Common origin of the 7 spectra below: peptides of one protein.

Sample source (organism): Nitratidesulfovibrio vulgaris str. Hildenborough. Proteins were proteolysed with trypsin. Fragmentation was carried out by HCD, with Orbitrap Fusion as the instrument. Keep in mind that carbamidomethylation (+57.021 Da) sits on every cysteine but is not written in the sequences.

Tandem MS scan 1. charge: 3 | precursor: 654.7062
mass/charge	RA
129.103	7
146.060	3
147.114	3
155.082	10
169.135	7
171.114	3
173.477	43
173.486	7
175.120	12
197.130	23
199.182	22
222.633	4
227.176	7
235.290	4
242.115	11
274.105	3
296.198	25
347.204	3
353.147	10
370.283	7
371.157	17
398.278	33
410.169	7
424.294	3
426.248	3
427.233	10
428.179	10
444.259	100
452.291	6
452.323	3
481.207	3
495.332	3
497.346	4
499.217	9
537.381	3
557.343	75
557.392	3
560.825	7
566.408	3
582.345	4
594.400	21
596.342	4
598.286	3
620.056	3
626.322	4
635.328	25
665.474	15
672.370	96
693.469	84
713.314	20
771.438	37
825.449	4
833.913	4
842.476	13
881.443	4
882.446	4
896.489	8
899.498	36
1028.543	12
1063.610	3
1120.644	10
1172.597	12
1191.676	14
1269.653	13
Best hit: KLGVPVVPGSEGAVDIPTAR
Chance of being right: 0.99
Not ruled out: none in contention
Explained peaks: 155.082 = internal PG, 169.135 = internal VP-28, 171.114 = internal LG, 175.120 = y1, 197.130 = internal VP, 222.633 = y4(2+), 242.115 = internal PGS, 274.105 = internal GSE, 296.198 = internal VPV, 347.204 = y3, 370.283 = a4, 371.157 = internal PGSE, 398.278 = b4, 426.248 = y4-18, 427.233 = y4-17, 428.179 = internal PGSEG, 444.259 = y4, 495.332 = b5, 499.217 = internal PGSEGA, 557.343 = y5, 560.825 = b12(2+), 566.408 = a6, 594.400 = b6, 596.342 = b13(2+), 626.322 = y13-18(2+), 635.328 = y13(2+), 665.474 = a7, 672.370 = y6, 693.469 = b7, 771.438 = y7, 825.449 = y8-17, 842.476 = y8, 899.498 = y9, 1028.543 = y10, 1063.610 = b11, 1120.644 = b12, 1172.597 = y12, 1191.676 = b13, 1269.653 = y13

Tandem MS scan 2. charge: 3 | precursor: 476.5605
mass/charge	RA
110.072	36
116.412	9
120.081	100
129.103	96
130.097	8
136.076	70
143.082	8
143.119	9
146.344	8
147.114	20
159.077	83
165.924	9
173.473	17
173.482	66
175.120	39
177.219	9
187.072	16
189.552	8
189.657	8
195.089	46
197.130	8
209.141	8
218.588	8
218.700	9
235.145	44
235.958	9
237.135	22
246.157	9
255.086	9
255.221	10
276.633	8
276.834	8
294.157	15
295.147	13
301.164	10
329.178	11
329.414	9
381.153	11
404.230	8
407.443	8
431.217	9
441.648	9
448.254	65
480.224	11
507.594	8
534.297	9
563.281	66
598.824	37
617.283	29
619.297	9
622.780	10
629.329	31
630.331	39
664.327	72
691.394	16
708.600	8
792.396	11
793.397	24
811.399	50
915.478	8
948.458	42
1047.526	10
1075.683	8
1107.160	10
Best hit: DAGHVHFTDTTAR
Chance of being right: 0.99
Not ruled out: none in contention
Explained peaks: 110.072 = immonium H, 120.081 = immonium F, 159.077 = a2, 175.120 = y1, 187.072 = b2, 195.089 = internal GH, 209.141 = internal HV-28, 237.135 = internal HV, 246.157 = y2, 294.157 = internal GHV, 381.153 = b4, 431.217 = internal GHVH, 448.254 = y4, 480.224 = b5, 563.281 = y5, 617.283 = b6, 664.327 = y6, 811.399 = y7, 948.458 = y8, 1047.526 = y9

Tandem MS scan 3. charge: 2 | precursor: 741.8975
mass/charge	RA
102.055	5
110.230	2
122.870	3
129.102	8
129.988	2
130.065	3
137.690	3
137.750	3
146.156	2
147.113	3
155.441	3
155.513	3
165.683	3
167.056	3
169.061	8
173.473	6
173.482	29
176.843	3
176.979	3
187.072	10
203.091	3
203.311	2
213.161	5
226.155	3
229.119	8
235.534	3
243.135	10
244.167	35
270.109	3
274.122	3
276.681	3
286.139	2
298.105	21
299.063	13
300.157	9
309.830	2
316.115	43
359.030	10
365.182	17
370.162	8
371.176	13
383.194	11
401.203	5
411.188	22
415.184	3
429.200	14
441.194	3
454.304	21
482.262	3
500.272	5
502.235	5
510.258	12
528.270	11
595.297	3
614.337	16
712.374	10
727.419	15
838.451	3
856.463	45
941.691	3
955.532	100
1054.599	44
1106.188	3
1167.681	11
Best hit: EGELVVELCPIPK
Chance of being right: 0.99
Not ruled out: none in contention
Explained peaks: 102.055 = a1, 129.102 = y1-18, 147.113 = y1, 169.061 = b2-18, 187.072 = b2, 213.161 = internal LV, 226.155 = y2-18, 229.119 = internal VE, 243.135 = internal EL, 244.167 = y2, 274.122 = internal LC, 298.105 = b3-18, 300.157 = internal GEL, 316.115 = b3, 371.176 = internal LCP, 401.203 = a4, 411.188 = b4-18, 429.200 = b4, 454.304 = y4, 500.272 = a5, 502.235 = internal VELC, 510.258 = b5-18, 528.270 = b5, 614.337 = y5, 727.419 = y6, 838.451 = y7-18, 856.463 = y7, 955.532 = y8, 1054.599 = y9, 1167.681 = y10

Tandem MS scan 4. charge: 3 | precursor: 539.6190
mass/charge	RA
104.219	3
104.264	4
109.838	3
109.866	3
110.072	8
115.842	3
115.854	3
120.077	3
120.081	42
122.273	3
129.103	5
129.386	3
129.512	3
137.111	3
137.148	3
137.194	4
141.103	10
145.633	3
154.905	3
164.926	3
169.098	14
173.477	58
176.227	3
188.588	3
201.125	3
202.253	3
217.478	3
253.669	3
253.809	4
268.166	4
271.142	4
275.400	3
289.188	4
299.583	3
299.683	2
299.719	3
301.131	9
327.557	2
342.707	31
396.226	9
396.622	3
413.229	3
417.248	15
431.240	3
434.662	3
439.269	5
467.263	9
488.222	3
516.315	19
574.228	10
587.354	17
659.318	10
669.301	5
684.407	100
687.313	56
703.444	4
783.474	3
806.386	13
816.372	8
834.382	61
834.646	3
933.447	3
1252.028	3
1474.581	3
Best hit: HYTDGLFVPAVGAAAK
Chance of being right: 0.99
Not ruled out: none in contention
Explained peaks: 110.072 = immonium H, 120.081 = immonium F, 129.103 = y1-18, 141.103 = internal PA-28, 169.098 = internal PA, 201.125 = y2-17, 268.166 = internal VPA, 271.142 = internal GAAA, 289.188 = y3, 301.131 = b2, 342.707 = y8(2+), 396.226 = internal PAVGA, 417.248 = y5, 467.263 = internal PAVGAA, 516.315 = y6, 574.228 = b5, 587.354 = y7, 659.318 = a6, 669.301 = b6-18, 684.407 = y8, 687.313 = b6, 783.474 = y9, 806.386 = a7, 816.372 = b7-18, 834.382 = b7, 933.447 = b8

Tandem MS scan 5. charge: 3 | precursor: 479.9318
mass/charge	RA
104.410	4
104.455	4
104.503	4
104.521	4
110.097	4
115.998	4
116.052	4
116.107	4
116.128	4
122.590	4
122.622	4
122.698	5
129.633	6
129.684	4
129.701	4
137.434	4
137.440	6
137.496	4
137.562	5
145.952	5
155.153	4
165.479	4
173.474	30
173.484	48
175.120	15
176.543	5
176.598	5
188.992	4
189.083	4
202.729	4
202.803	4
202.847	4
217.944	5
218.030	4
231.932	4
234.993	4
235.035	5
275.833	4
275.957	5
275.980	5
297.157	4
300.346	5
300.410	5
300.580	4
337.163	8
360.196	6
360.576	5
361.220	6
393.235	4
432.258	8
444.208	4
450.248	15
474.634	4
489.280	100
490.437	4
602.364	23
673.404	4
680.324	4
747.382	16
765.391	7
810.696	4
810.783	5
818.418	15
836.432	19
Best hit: AGAHIVDTAIGASVR
Chance of being right: 0.99
Not ruled out: none in contention
Explained peaks: 175.120 = y1, 337.163 = b4, 361.220 = y3, 432.258 = y4, 450.248 = b5, 489.280 = y5, 602.364 = y6, 673.404 = y7, 747.382 = b8-18, 765.391 = b8, 818.418 = b9-18, 836.432 = b9

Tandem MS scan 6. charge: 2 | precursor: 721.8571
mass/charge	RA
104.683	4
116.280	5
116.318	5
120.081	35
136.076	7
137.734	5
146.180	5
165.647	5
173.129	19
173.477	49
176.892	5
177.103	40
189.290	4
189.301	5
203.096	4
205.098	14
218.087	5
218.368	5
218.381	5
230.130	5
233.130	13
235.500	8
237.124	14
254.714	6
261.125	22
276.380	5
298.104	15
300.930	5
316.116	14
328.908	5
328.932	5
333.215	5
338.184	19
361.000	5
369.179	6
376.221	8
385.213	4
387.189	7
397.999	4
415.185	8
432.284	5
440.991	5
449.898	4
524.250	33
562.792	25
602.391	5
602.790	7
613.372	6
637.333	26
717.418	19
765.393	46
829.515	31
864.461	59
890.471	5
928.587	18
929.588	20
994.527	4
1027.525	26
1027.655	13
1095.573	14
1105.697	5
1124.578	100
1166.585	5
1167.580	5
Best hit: GFNPYVQLGEYR
Chance of being right: 0.99
Not ruled out: none in contention
Explained peaks: 120.081 = immonium F, 136.076 = immonium Y, 177.103 = a2, 205.098 = b2, 233.130 = internal PY-28, 261.125 = internal PY, 338.184 = y2, 524.250 = y4, 562.792 = y9(2+), 637.333 = y5, 765.393 = y6, 864.461 = y7, 1027.525 = y8, 1124.578 = y9
Apparently also in the isolation window: EADVVVGAVLITGAK (2+, m/z 721.42): 316.116 = b3, 376.221 = y4, 415.185 = b4, 602.391 = y6, 829.515 = y9, 928.587 = y10, 1027.655 = y11

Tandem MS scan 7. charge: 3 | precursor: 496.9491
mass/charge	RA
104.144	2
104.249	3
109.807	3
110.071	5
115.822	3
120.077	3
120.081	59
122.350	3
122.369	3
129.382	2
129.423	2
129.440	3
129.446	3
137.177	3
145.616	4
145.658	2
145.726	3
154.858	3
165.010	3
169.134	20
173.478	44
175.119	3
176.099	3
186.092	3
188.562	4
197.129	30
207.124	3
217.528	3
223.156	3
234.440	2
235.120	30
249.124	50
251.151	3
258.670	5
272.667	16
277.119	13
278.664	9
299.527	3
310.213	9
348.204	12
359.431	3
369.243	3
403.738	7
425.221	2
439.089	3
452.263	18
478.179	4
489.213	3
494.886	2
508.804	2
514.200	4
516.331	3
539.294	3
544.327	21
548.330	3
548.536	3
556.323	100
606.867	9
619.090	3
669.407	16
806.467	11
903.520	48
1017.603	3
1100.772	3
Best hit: FEPVLPHIPGQVR
Chance of being right: 0.99
Not ruled out: none in contention
Explained peaks: 110.071 = immonium H, 120.081 = immonium F, 169.134 = internal PV-28, 175.119 = y1, 197.129 = internal PV, 207.124 = internal PH-28, 223.156 = internal HI-28, 235.120 = internal PH, 249.124 = a2, 251.151 = internal HI, 277.119 = b2, 278.664 = y5(2+), 310.213 = internal PVL, 348.204 = internal LPH, 403.738 = y7(2+), 452.263 = y8(2+), 508.804 = y9(2+), 539.294 = y5-17, 544.327 = internal PVLPH, 556.323 = y5, 606.867 = y11(2+), 669.407 = y6, 806.467 = y7, 903.520 = y8

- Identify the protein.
  Pyruvate carboxylase (DVU_1834, Q72B06).

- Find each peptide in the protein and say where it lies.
  KLGVPVVPGSEGAVDIPTAR (128-147), GFNPYVQLGEYR (475-486), FEPVLPHIPGQVR (496-508), DAGHVHFTDTTAR (528-540), HYTDGLFVPAVGAAAK (747-762), AGAHIVDTAIGASVR (763-777), EGELVVELCPIPK (1185-1197).

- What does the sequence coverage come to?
  102 out of 1225 residues (8%).